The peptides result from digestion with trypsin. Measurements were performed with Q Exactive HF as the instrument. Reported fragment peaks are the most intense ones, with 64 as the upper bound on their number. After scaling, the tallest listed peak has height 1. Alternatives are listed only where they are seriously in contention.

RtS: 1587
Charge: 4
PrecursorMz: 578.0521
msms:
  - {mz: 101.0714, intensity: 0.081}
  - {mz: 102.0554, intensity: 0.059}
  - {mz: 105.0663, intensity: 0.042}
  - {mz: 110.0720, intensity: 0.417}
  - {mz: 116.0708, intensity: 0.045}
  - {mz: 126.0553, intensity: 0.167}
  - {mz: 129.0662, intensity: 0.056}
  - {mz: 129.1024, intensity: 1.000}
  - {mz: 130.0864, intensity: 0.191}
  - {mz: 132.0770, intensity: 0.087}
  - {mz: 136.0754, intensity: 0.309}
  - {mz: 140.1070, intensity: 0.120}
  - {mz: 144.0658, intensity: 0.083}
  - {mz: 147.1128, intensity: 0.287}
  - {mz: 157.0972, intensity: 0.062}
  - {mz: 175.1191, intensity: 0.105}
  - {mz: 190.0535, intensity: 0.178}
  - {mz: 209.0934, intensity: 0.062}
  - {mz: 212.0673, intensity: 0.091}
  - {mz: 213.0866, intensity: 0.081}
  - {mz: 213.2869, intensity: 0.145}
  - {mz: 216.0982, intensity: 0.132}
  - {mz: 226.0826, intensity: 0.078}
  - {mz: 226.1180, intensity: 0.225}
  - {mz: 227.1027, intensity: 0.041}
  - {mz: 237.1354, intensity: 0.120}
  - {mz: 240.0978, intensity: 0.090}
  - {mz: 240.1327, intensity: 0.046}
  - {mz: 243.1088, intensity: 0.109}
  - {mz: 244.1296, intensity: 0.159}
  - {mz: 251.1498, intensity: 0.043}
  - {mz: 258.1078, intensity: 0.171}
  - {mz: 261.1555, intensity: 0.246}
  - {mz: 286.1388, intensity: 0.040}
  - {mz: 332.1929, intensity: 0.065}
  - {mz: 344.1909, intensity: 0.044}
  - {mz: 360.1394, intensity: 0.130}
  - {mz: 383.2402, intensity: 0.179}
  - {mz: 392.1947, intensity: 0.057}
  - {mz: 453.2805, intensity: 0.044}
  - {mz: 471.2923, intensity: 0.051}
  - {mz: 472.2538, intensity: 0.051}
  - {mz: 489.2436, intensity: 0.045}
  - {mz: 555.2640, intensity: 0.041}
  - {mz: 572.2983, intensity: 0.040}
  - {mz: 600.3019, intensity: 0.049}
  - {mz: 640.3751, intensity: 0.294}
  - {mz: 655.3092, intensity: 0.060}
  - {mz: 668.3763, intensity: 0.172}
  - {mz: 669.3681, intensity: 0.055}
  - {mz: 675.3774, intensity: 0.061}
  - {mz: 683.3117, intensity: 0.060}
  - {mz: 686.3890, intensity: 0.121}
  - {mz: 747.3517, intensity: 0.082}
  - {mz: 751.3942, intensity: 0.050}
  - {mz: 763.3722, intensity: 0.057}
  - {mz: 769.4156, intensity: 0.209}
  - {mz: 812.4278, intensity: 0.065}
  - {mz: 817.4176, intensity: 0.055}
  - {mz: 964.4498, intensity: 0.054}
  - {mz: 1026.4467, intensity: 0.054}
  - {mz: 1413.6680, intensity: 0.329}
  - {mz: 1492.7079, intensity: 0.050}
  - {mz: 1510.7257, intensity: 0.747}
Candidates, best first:
* SQKQITIPSQEQEHSQKANK 0.99
Modifications: none; Monoisotopic mass: 2308.1771 Da; Mass error: +0.9 ppm; Explained intensity: 52%; Bonds covered: 10 of 19; Precursor neutral mass: 2308.179 Da; Residues whose order the peaks leave open: S1-Q2, I5-T6, S9-H14, S15-K17
Explained peaks:
101.0714 → immonium Q
102.0554 → immonium E
110.0720 → immonium H
129.1024 → y1-H2O
130.0864 → y1-NH3
147.1128 → y1
216.0982 → b2
244.1296 → y2-NH3
261.1555 → y2
332.1929 → y3
344.1909 → b3
471.2923 → internal KQIT
472.2538 → b4
655.3092 → y11-NH3^2+
668.3763 → b6-H2O
675.3774 → y6
686.3890 → b6
747.3517 → y13-NH3^2+
1413.6680 → y12
1492.7079 → y13-H2O
1510.7257 → y13